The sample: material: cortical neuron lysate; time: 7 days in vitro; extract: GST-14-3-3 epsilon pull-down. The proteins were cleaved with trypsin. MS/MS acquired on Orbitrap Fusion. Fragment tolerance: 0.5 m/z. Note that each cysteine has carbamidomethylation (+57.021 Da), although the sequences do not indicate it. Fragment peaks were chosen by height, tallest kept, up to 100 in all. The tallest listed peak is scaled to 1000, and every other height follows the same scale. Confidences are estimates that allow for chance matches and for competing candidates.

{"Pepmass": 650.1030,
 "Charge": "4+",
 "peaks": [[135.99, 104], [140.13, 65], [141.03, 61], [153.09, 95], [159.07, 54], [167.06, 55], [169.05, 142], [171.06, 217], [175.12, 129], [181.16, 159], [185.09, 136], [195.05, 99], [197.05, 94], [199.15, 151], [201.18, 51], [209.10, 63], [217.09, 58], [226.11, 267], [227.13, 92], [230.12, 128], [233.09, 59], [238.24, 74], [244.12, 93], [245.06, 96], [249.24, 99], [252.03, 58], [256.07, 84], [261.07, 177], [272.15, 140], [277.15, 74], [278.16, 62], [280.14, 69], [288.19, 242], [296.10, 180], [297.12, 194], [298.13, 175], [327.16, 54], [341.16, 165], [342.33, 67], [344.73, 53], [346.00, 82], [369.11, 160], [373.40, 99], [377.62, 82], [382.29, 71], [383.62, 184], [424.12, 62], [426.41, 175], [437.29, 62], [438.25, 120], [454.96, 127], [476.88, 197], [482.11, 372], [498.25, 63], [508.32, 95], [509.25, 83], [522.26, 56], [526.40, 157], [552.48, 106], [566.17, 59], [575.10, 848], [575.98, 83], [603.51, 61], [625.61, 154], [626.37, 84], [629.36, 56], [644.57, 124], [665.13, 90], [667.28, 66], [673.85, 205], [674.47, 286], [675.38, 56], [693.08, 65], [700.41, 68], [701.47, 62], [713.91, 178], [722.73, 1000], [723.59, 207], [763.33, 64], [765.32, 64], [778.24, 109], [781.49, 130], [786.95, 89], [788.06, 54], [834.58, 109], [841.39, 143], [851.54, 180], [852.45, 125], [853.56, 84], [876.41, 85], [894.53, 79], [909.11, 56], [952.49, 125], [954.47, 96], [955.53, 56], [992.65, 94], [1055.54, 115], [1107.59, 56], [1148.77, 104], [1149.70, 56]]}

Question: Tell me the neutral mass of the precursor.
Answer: It comes to 2596.383 Da, via (m/z − 1.00728) × 4.

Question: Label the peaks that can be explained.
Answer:
y1	175.12
y2	272.15
y7	851.54
y7 2+	426.41
y8	952.49
y10	1148.77
y10 2+	575.10
y12 2+	673.85
y13 2+	722.73
y13 3+	482.11
y14 2+	786.95
y16 2+	909.11
b2	230.12
b3	327.16
b8	781.49
b9	894.53
b4-H2O	437.29
b4-NH3	438.25
b5-H2O	508.32
b8-H2O	763.33
b9-H2O	876.41
b5 or y9 2+	526.40
y11 2+ or y17 3+	625.61
y10 isotope	1149.70

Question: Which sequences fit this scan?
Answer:
- QTPQAPTGLMEPPTPVTPVVQRPR: confident

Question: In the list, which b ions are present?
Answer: b2, b3, b8 and b9.

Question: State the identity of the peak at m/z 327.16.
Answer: The peak at m/z 327.16 is b3: the first 3 residues (QTP), charge 1+.